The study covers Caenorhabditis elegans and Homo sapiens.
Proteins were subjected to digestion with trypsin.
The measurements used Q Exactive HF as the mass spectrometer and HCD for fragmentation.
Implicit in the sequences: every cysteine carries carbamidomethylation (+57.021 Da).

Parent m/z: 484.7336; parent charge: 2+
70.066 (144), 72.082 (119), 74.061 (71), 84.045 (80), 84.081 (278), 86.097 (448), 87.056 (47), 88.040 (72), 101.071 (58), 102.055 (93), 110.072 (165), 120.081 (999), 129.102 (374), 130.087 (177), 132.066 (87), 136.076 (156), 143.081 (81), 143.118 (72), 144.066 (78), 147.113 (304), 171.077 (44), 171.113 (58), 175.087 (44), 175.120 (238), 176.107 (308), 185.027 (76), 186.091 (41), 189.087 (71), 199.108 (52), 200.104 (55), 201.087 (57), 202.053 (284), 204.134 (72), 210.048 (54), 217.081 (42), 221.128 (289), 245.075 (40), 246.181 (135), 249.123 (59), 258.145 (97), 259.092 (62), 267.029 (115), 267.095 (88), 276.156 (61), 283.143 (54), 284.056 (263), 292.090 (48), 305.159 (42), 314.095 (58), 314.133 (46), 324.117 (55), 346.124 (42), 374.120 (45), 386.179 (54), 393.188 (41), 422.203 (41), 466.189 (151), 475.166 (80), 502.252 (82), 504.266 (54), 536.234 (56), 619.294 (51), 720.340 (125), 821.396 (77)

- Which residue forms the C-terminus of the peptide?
  K = lysine.

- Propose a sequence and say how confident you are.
  FTTDEEVK, 99%

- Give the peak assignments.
    147.113 y1 +K
  246.181 y2 +V
  504.266 y4 +EE
  619.294 y5 +D
  720.340 y6 +T
  821.396 y7 +T
  249.123 b2 +FT
  129.102 y1-H2O
  130.087 y1-NH3
  221.128 a2
  346.124 internal TDE
  374.120 internal DEE
  475.166 internal TDEE
  72.082 immonium V
  74.061 immonium T
  84.045 immonium E-H2O
  84.081 immonium K-NH3
  88.040 immonium D
  102.055 immonium E
  120.081 immonium F

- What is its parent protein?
  cysteine desulfurase (nfs-1, O61741, Caenorhabditis elegans), residues 368 to 375.

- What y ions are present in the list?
  y1, y2, y4, y5, y6 and y7.